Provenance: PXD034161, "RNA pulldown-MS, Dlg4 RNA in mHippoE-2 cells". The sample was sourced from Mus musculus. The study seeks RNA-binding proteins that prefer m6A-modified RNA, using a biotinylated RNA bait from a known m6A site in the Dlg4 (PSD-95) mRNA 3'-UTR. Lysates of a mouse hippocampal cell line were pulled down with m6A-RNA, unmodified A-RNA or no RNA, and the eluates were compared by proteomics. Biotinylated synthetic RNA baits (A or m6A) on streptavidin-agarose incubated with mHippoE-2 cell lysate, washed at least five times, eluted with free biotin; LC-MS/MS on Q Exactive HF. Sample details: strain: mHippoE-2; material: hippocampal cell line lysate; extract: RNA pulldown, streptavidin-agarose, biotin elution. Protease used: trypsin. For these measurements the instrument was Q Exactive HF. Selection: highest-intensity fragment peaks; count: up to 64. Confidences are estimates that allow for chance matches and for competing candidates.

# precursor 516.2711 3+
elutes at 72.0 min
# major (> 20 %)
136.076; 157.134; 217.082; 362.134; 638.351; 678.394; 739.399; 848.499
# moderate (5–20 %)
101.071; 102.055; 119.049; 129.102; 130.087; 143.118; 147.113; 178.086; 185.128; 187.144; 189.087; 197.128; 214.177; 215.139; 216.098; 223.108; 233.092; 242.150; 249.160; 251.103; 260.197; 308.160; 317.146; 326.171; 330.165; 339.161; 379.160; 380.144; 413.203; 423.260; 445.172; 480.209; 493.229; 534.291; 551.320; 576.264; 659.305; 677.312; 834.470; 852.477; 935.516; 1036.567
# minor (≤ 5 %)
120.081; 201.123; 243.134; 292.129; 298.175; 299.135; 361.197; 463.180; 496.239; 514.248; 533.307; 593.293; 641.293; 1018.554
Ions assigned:
- Imm-Q, 101.071
- Imm-E, 102.055
- y1-H2O, 129.102
- y1-NH3, 130.087
- Imm-Y, 136.076
- y1, 147.113
- internal LT-CO, 187.144
- internal TS, 189.087
- internal LT-H2O, 197.128
- internal LT, 215.139
- internal SQ, 216.098
- internal SE, 217.082
- a2, 223.108
- b2-H2O, 233.092
- internal EL, 243.134
- b2, 251.103
- y2, 260.197
- internal QY, 292.129
- internal TSQ-H2O, 299.135
- internal TSQ, 317.146
- internal SEL, 330.165
- y6-H2O++, 361.197
- b3-H2O, 362.134
- internal SQY, 379.160
- b3, 380.144
- y3, 423.260
- internal TSQY, 480.209
- b4, 493.229
- y4-H2O, 533.307
- y4-NH3, 534.291
- y4, 551.320
- b5-H2O, 576.264
- y5, 638.351
- b6-H2O, 677.312
- y6, 739.399
- y7-H2O, 834.470
- y7, 852.477
- y8-H2O, 935.516
- y9-H2O, 1036.567
Best candidate: YSELTTLTSQYIK
P(correct): 99%
Elemental formula: C70H111N15O24
Cleavages seen: 10 of 12
Protein: Plectin (Plec, Q9QXS1)
Protein's organism: Mus musculus
Residues the ladder does not order: Y1-S2